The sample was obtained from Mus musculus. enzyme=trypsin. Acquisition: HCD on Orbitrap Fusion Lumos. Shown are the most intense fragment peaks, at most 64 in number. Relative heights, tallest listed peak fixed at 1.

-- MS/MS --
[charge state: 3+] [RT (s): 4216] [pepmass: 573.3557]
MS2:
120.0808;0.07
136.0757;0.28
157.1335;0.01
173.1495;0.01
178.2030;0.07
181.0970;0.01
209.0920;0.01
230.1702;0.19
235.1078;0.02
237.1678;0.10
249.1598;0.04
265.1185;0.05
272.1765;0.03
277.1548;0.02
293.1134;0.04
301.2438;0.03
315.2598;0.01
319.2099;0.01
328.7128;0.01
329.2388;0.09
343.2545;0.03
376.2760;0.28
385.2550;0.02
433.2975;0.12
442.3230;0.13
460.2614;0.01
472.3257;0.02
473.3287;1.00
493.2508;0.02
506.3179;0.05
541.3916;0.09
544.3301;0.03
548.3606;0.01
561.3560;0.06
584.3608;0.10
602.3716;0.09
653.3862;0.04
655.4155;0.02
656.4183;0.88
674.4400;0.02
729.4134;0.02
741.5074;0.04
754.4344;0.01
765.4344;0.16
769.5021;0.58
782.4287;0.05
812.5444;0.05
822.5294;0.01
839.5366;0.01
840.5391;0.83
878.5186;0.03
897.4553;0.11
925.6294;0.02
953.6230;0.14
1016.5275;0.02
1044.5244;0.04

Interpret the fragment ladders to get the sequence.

At charge 3+, a precursor m/z of 573.3557 gives a neutral mass of 1717.045 Da.

y ladder (C-terminus first), start = water + proton (19.018):
y1 376.2760: +357.2582 = K(+229.16)
y2 473.3287: +97.0527 = P
y3 602.3716: +129.0429 = E
y4 765.4344: +163.0628 = Y
y5 878.5186: +113.0842 = L/I
From the final y ion to the whole peptide (MH+): 839.53 = residues left unassigned

b-ion ladder, read starting at the N-terminus, from a single proton (1.007):
b1 329.2388: +328.2315 = V with the terminal +229.16
b2 442.3230: +113.0842 = L/I
b3 541.3916: +99.0686 = V
b4 656.4183: +115.0267 = D
b5 769.5021: +113.0838 = L/I
b6 840.5391: +71.0370 = A
b7 953.6230: +113.0839 = L/I

Match: [+229.1629]-VLVDLAIYEPK[+229.1629], calculated mass 1717.043 Da. The mass differences alone cannot distinguish L from I.

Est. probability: 99%
Labelled peaks: 136.0757 = immonium Y, 230.1702 = tag ion, 237.1678 = y2++, 249.1598 = internal IY-CO, 265.1185 = internal YE-CO, 277.1548 = internal IY, 293.1134 = internal YE, 301.2438 = a1, 329.2388 = b1, 376.2760 = y1, 442.3230 = b2, 473.3287 = y2, 541.3916 = b3, 584.3608 = y3-H2O, 602.3716 = y3, 656.4183 = b4, 741.5074 = a5, 765.4344 = y4, 769.5021 = b5, 812.5444 = a6, 822.5294 = b6-H2O, 840.5391 = b6, 878.5186 = y5, 925.6294 = a7, 953.6230 = b7